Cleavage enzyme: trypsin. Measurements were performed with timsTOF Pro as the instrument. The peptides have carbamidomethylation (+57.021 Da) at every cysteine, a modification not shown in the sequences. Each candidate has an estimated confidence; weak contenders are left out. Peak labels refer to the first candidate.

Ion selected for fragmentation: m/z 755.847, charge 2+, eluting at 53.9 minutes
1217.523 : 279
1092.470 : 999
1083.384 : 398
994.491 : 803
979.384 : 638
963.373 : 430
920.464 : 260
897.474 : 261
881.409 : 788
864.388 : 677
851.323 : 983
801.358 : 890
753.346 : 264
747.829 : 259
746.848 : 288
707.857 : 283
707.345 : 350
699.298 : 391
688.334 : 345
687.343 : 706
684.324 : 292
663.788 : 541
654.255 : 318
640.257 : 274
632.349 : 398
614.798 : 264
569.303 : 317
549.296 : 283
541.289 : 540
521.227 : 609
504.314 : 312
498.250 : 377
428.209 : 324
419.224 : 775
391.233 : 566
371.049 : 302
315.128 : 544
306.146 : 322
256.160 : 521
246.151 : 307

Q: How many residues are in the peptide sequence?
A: 12 residues long.

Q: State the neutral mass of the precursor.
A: The value is 1509.679 Da, the product of (m/z − 1.00728) and 2.

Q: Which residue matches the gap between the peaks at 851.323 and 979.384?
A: The spacing comes out at 128.061. That corresponds to glutamine (Q), residue mass 128.059.

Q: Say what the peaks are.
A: b3 (256.160), a4 (391.233), b4 (419.224), y4 (569.303), y10-H3PO4^2 (614.798), y10^2 (663.788), y5 (684.324), y11^2 (699.298), precursor-H2O^2 (746.848), y6-H3PO4 (753.346), y6 (851.323), y7-H3PO4 (881.409), y7 (979.384), y8-H3PO4 (994.491), y8 (1092.470), b10 (1217.523)

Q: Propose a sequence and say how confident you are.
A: {"IAAYIQS[+79.9663]DQFFK": "confident"}

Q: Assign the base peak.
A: m/z 1092.470 is labelled y8, which refers to the last 8 residues (IQSDQFFK), charge 1+.

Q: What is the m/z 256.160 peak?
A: That peak, m/z 256.160, is b3: the first 3 residues (IAA), charge 1+.

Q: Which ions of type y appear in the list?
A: y4, y5, y6, y7, y8, y10 and y11.